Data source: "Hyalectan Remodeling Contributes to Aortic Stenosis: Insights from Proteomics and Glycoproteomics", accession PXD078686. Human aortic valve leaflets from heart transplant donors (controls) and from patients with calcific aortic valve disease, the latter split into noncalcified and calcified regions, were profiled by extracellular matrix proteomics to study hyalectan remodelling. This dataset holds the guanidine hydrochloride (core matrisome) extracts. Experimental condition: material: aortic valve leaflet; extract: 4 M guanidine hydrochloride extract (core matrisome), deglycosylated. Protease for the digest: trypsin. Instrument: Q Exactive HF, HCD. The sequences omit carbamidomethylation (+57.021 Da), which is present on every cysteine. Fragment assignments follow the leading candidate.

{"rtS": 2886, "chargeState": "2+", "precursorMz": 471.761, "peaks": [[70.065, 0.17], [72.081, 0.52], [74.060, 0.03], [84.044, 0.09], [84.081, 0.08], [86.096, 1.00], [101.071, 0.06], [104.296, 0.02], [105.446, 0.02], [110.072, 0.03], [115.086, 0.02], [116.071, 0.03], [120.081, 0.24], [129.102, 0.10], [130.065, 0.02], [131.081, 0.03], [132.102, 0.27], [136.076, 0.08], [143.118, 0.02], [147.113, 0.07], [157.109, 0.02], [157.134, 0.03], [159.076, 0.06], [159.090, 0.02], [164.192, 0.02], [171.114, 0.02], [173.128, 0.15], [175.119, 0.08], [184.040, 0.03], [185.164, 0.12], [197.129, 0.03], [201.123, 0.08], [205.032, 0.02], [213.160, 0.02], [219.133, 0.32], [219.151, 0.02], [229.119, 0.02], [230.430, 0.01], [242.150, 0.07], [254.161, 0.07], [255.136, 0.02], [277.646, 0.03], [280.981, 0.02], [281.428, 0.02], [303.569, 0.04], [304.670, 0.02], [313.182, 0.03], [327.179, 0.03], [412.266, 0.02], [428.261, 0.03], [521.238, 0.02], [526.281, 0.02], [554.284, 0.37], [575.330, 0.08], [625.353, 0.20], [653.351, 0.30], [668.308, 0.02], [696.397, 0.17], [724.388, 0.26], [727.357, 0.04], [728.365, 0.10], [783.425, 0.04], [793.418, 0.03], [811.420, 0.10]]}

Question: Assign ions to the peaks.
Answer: y1 +L = 132.102, y2 +S = 219.133, b2 +RP = 254.161, b4 +WN = 554.284, b4^2 = 277.646, b5 +V = 653.351, b5^2 = 327.179, b6 +A = 724.388, b7 +S = 811.420, y2-H2O = 201.123, a5 = 625.353, a6 = 696.397, a7 = 783.425, internal AS-CO = 131.081, internal VA-CO = 143.118, internal AS = 159.076, internal VA = 171.114, imm. P = 70.065, imm. V = 72.081, imm. L/I = 86.096, imm. W = 159.090

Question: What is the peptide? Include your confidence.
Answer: RPWNVASL (prob. 95%)